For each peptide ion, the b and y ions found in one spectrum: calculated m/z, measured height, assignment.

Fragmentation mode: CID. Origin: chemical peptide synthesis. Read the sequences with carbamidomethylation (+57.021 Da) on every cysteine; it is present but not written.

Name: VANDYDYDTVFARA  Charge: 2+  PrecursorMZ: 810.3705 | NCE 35
246.156 5 y2
285.156 2 b3
317.193 13 y3
400.183 11 b4
464.262 100 y4
563.246 33 b5
610.783 2 y10++
664.378 30 y6
668.296 1 y11++
678.273 18 b6
725.318 21 y12++
760.836 12 y13++
765.847 41 b13++
779.405 49 y7
841.336 8 b7
942.468 46 y8
956.363 13 b8
1057.411 86 b9
1156.479 28 b10
1220.558 37 y10
1303.548 9 b11
1335.585 15 y11
1374.585 6 b12
1449.628 8 y12

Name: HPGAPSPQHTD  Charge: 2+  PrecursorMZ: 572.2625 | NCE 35
235.092 61 y2
274.135 6 b6++
342.651 2 y6++
363.178 6 b4
372.151 7 y3
386.690 3 b8++
391.177 2 y7++
426.696 2 y8++
455.220 15 b9++
460.230 14 b5
500.210 16 y4
503.733 100 y10++
505.744 25 b10++
547.262 10 b6
597.263 8 y5
644.315 2 b7
684.295 2 y6
772.374 11 b8
781.348 14 y7
852.385 3 y8
909.433 76 b9
1006.459 10 y10

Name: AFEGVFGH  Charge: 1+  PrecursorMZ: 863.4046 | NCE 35
348.155 3 b3
360.167 100 y3
405.177 13 b4
459.235 16 y4
504.245 21 b5
516.257 71 y5
645.299 51 y6
651.314 25 b6
708.335 62 b7
792.367 14 y7

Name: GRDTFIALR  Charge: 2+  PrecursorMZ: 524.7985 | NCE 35
175.119 53 y1
214.130 19 b2
288.203 12 y2
310.200 1 y5++
329.157 41 b3
345.682 4 b6++
359.240 38 y3
381.201 5 b7++
430.204 10 b4
437.743 2 b8++
472.324 48 y4
496.288 20 y8++
577.273 13 b5
619.393 45 y5
690.357 47 b6
720.440 100 y6
761.394 95 b7
835.467 97 y7
874.478 93 b8

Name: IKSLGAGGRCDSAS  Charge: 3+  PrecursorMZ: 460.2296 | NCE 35
177.087 1 y2
242.186 5 b2
405.164 2 y8++
420.756 1 b9++
442.302 6 b4
558.285 6 b11++
569.251 4 y12++
570.361 2 b6
601.801 17 b12++
637.320 100 b13++

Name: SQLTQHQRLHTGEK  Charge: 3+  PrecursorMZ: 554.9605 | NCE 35
216.098 14 b2
329.182 3 b3
420.738 2 y7++
430.230 1 b4
434.225 3 y4
484.767 6 y8++
490.257 2 b8++
546.799 3 b9++
571.283 1 y5
615.329 2 b10++
617.326 5 y10++
667.850 45 y11++
694.363 2 b12++
695.347 3 b6
724.392 100 y12++
758.884 15 b13++

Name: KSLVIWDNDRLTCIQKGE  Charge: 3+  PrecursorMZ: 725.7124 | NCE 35
333.177 6 y3
428.287 3 b4
461.235 2 y4
541.371 5 b5
552.795 7 y9++
574.320 2 y5
614.328 2 b10++
667.330 14 y11++
670.870 11 b11++
734.350 2 y6
801.409 10 b13++
817.883 32 y13++
835.398 3 y7
842.477 7 b7
857.951 14 b14++
874.425 47 y14++
921.980 35 b15++
923.959 27 y15++
948.482 2 y8
980.501 31 y16++
986.028 7 b16++
1014.538 15 b17++
1024.017 100 y17++
1071.547 3 b9
1104.583 3 y9
1333.653 1 y11

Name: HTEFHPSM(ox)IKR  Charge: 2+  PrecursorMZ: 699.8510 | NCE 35
239.114 10 b2
368.156 8 b3
442.742 4 y7++
515.225 24 b4
516.276 10 y8++
548.748 4 b9++
580.798 14 y9++
612.795 8 b10++
631.322 43 y10++
650.365 49 y5
652.284 100 b5
747.418 90 y6
884.477 45 y7
983.404 4 b8
1031.546 33 y8
1096.488 20 b9
1160.588 35 y9
1224.583 31 b10
1261.636 6 y10

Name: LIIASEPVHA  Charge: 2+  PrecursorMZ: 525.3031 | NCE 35
227.175 38 b2
326.182 1 y3
340.259 18 b3
411.297 23 b4
412.219 48 y8++
423.235 25 y4
468.761 9 y9++
480.779 43 b9++
498.329 14 b5
552.278 40 y5
627.371 15 b6
639.310 43 y6
710.347 47 y7
724.424 6 b7
823.492 100 b8
936.515 1 y9

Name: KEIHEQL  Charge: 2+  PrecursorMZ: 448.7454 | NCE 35
132.102 1 y1
258.145 7 b2
260.160 8 y2
319.169 10 b5++
371.229 28 b3
383.198 100 b6++
384.698 2 y6++
389.203 10 y3
508.288 44 b4
526.262 23 y4
637.330 38 b5
639.346 13 y5
765.389 8 b6
768.389 27 y6

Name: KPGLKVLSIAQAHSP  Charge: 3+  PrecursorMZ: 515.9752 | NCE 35
203.103 11 y2
226.155 6 b2
362.193 3 y7++
368.758 17 b7++
396.261 14 b4
411.199 6 y4
412.274 8 b8++
462.251 8 y9++
468.816 31 b9++
504.334 94 b10++
524.355 6 b5
539.257 8 y5
568.364 6 b11++
610.294 25 y6
623.424 14 b6
660.885 14 y13++
672.411 44 b13++
709.412 100 y14++
723.378 11 y7
736.508 8 b7
810.410 11 y8
823.540 3 b8